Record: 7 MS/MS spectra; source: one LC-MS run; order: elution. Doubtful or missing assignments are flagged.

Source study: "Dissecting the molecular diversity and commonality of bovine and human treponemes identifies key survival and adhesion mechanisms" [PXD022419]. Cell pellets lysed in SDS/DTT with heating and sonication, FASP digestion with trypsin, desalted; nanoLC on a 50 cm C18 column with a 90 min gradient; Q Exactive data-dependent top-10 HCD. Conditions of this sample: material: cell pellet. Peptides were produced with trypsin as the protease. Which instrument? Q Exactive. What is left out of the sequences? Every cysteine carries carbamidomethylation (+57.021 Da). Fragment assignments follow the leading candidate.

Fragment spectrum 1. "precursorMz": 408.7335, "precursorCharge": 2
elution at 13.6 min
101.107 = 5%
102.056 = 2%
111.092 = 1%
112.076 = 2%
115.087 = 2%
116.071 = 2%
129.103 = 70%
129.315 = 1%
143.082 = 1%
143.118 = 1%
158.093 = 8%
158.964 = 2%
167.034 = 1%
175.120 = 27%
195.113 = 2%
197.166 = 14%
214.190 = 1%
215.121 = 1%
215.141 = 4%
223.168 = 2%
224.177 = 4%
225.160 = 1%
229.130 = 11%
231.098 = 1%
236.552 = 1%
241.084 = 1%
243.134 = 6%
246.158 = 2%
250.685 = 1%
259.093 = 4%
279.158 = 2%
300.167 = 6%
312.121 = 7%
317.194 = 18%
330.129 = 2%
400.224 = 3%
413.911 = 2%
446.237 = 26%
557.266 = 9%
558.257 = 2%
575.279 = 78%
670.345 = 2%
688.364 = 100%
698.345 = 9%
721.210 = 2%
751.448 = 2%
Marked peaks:
- 175.120: y1
- 246.158: y2
- 317.194: y3
- 446.237: y4
- 575.279: y5
- 688.364: y6
- 158.093: y1-17
- 229.130: y2-17
- 300.167: y3-17
- 557.266: y5-18
- 558.257: y5-17
- 224.177: b2-18
- 225.160: b2-17
- 101.107: a1
- 214.190: a2
- 400.224: p-17^2
- 115.087: int AA-28
- 143.082: int AA
- 215.141: int LE-28
- 231.098: int EE-28
- 241.084: int EE-18
- 243.134: int LE
- 259.093: int EE
- 312.121: int EEA-18
- 330.129: int EEA
- 102.056: imm E
Proposed peptide: KLEEAAR
Certainty: 99%
Mass error: +2.9 ppm | Share of listed intensity explained: 74% | Measured neutral mass: 815.452 Da

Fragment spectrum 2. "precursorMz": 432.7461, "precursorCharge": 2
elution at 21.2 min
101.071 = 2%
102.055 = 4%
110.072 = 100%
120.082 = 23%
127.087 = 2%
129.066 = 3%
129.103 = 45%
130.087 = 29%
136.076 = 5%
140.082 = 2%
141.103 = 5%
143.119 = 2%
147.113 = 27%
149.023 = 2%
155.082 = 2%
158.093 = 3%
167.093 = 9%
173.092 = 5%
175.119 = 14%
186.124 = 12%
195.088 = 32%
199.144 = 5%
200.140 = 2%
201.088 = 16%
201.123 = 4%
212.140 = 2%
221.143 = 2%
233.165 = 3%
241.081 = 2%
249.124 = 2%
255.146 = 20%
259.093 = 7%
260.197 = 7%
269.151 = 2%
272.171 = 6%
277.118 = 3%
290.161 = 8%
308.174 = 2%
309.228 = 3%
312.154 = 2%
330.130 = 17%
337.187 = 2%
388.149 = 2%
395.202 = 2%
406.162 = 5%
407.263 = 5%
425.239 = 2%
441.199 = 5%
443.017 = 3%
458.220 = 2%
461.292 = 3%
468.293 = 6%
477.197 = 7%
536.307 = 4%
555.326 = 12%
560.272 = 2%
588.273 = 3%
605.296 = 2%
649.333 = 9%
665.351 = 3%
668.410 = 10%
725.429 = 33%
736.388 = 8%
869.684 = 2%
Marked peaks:
- 147.113: y1
- 260.197: y2
- 407.263: y3
- 536.307: y4
- 665.351: y5
- 736.388: y6
- 200.140: b2
- 458.220: b4
- 605.296: b5
- 129.103: y1-18
- 130.087: y1-17
- 312.154: b3-17
- 441.199: b4-17
- 588.273: b5-17
- 330.130: int AEE
- 388.149: int EEF-18
- 406.162: int EEF
- 477.197: int AEEF
- 102.055: imm E
- 120.082: imm F
Proposed peptide: KAEEFIK
Certainty: 99%
Mass error: +2.7 ppm | Share of listed intensity explained: 35% | Measured neutral mass: 863.478 Da
Probably co-isolated: HGISPVPR [z=2] - y1 175.119, b2 195.088, y2 272.171, b3 308.174, b4 395.202, y4 468.293, y5 555.326, y6 668.410, y7 725.429

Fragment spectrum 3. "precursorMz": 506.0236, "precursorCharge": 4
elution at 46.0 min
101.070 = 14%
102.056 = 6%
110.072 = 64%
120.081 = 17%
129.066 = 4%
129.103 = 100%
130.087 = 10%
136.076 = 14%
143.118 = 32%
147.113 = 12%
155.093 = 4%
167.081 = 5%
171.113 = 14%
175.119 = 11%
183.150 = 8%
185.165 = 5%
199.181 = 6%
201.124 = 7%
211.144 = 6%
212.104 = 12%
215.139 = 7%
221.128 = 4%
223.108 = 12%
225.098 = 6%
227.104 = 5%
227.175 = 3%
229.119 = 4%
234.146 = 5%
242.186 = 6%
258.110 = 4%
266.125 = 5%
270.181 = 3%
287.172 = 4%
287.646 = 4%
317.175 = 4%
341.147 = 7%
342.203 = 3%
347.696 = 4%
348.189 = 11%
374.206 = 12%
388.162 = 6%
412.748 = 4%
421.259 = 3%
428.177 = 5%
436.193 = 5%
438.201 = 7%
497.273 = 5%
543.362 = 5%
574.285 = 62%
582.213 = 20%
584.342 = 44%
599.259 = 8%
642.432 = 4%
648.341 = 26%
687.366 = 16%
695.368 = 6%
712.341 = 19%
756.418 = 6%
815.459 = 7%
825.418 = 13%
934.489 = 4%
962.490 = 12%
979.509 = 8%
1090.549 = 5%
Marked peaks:
- 147.113: y1
- 438.201: y4
- 648.341: y6
- 171.113: b2
- 687.366: b12^2
- 129.103: y1-18
- 130.087: y1-17
- 287.172: y3-64
- 374.206: y4-64
- 584.342: y6-64
- 143.118: a2
- 388.162: int SHY
- 436.193: int PNSH
- 599.259: int PNSHY
- 712.341: int PNSHYL
- 101.070: imm Q
- 110.072: imm H
- 136.076: imm Y
Proposed peptide: LGLPNSHYLIHQPLSGM[Oxidation]K
Certainty: 60%
Measured neutral mass: 2020.065 Da

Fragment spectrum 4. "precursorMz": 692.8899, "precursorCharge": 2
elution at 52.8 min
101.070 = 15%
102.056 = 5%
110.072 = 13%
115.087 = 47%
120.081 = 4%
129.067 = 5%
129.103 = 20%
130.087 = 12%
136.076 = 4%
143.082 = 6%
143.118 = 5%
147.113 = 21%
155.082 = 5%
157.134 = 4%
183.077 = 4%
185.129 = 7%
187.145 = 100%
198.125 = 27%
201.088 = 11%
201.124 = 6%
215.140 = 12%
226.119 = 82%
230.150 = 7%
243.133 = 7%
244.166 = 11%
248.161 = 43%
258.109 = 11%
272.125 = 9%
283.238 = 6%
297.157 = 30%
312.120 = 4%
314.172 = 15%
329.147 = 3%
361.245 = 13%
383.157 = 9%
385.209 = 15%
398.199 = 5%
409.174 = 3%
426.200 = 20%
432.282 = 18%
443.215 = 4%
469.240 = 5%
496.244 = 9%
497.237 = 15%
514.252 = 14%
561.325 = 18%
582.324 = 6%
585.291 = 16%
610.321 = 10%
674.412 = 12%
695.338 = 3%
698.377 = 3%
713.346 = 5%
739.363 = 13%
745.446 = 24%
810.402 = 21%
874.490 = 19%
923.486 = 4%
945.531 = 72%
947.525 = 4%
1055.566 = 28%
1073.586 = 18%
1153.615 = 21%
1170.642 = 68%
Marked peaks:
- 147.113: y1
- 248.161: y2
- 361.245: y3
- 432.282: y4
- 561.325: y5
- 674.412: y6
- 745.446: y7
- 874.490: y8
- 945.531: y9
- 1073.586: y10
- 1170.642: y11
- 215.140: b2
- 129.103: y1-18
- 130.087: y1-17
- 230.150: y2-18
- 1055.566: y10-18
- 1153.615: y11-17
- 187.145: a2
- 157.134: int AL-28
- 183.077: int AE-18
- 185.129: int AL
- 198.125: int PQ-28
- 201.088: int AE
- 226.119: int PQ
- 243.133: int LE
- 272.125: int AEA
- 297.157: int PQA
- 314.172: int EAL
- 329.147: int QAE
- 385.209: int AEAL
- 426.200: int PQAE
- 443.215: int EALE
- 497.237: int PQAEA
- 610.321: int PQAEAL
- 101.070: imm Q
- 102.056: imm E
Proposed peptide: TIPQAEALEAITK
Certainty: 99%
Mass error: +3.1 ppm | Share of listed intensity explained: 77% | Measured neutral mass: 1383.765 Da

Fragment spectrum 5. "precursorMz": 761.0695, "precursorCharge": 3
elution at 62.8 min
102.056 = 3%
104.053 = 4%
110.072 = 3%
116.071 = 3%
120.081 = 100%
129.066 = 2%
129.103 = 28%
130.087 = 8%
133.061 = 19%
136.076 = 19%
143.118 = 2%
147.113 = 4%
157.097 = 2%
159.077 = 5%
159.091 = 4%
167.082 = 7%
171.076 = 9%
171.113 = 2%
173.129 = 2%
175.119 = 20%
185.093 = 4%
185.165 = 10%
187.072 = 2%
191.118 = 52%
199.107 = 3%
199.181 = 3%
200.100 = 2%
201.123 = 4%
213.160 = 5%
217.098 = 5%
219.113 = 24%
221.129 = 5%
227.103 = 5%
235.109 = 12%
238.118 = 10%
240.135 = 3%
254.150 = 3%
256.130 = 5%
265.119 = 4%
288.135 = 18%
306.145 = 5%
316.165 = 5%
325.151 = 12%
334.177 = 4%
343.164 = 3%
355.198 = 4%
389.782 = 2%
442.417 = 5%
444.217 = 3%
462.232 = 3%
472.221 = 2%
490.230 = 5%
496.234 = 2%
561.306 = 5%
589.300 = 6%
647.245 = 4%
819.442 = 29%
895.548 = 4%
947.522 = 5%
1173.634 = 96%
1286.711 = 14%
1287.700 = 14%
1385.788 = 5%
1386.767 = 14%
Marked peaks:
- 175.119: y1
- 819.442: y7
- 947.522: y8
- 1173.634: y10
- 1286.711: y11
- 1385.788: y12
- 219.113: b2
- 306.145: b3
- 288.135: b3-18
- 191.118: a2
- 157.097: int PS-28
- 159.077: int SA
- 167.082: int PS-18
- 171.113: int TP-28
- 185.093: int PS
- 185.165: int VL-28
- 199.107: int TP
- 213.160: int VL
- 217.098: int FS-18
- 227.103: int PE
- 235.109: int FS
- 238.118: int PSA-18
- 256.130: int PSA
- 316.165: int PFA
- 334.177: int SFV
- 343.164: int PSAS
- 355.198: int PEK
- 490.230: int PSASF
- 589.300: int PSASFV
- 102.056: imm E
- 120.081: imm F
Proposed peptide: AFSTPSASFVLPEKPFAITDR
Certainty: 90%
Mass error: +3.3 ppm | Share of listed intensity explained: 70% | Measured neutral mass: 2280.187 Da

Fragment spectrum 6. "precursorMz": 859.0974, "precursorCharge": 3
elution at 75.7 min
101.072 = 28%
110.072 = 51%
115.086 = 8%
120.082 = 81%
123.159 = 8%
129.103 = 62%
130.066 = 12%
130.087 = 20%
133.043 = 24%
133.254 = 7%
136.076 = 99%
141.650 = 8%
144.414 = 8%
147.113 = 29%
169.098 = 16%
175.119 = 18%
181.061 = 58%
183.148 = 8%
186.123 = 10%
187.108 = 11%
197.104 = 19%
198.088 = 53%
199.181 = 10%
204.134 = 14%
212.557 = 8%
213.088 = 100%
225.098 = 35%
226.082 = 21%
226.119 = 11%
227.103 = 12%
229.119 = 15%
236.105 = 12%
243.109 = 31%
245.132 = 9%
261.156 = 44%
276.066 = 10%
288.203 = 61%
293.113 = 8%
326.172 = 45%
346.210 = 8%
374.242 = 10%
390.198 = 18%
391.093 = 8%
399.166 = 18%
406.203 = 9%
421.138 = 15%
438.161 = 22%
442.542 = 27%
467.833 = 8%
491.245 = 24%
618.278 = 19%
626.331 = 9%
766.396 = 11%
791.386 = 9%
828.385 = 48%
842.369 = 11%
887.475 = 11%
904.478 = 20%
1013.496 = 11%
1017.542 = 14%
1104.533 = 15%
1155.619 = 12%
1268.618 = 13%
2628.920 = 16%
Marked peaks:
- 147.113: y1
- 204.134: y2
- 261.156: y3
- 390.198: y4
- 491.245: y5
- 791.386: y8
- 904.478: y9
- 766.396: y14^2
- 243.109: b2
- 129.103: y1-18
- 130.087: y1-17
- 186.123: y2-18
- 187.108: y2-17
- 225.098: b2-18
- 226.082: b2-17
- 438.161: b4-17
- 842.369: b7-18
- 101.072: a1
- 213.088: int PD
- 229.119: int DL
- 293.113: int YE
- 326.172: int PDL
- 618.278: int PDLYE
- 110.072: imm H
- 120.082: imm F
- 136.076: imm Y
Proposed peptide: QNPDLYEIAFTEHLLNSVTEGGK
Certainty: 90%
Mass error: +3.9 ppm | Share of listed intensity explained: 57% | Measured neutral mass: 2574.270 Da

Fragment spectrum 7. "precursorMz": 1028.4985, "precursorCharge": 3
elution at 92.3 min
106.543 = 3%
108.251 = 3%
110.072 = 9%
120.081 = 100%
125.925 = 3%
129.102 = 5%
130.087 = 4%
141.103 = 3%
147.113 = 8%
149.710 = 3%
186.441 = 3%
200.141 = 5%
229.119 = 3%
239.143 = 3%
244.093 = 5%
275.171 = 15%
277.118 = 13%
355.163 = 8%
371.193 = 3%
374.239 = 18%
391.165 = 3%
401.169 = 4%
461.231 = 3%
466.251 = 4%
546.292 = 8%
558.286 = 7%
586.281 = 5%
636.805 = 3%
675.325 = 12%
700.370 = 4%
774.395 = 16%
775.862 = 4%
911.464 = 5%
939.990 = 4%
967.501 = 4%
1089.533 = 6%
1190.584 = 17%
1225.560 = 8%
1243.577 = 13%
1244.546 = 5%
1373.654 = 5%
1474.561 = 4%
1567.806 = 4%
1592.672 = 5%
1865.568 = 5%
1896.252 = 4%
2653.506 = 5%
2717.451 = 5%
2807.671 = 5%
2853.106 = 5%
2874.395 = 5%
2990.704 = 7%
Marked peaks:
- 147.113: y1
- 275.171: y3
- 374.239: y4
- 546.292: y6
- 675.325: y7
- 774.395: y8
- 1089.533: y11
- 1190.584: y12
- 586.281: b5
- 1243.577: b11
- 129.102: y1-18
- 130.087: y1-17
- 200.141: y2-18
- 1225.560: b11-18
- 558.286: a5
- 229.119: int LD
- 244.093: int EN
- 277.118: int FE
- 401.169: int VEGD
- 110.072: imm H
- 120.081: imm F
Proposed peptide: LFGMHINLDDSFFENLTDSLVEGDVGAK
Certainty: 90%
Mass error: +4.6 ppm | Share of listed intensity explained: 68% | Measured neutral mass: 3082.474 Da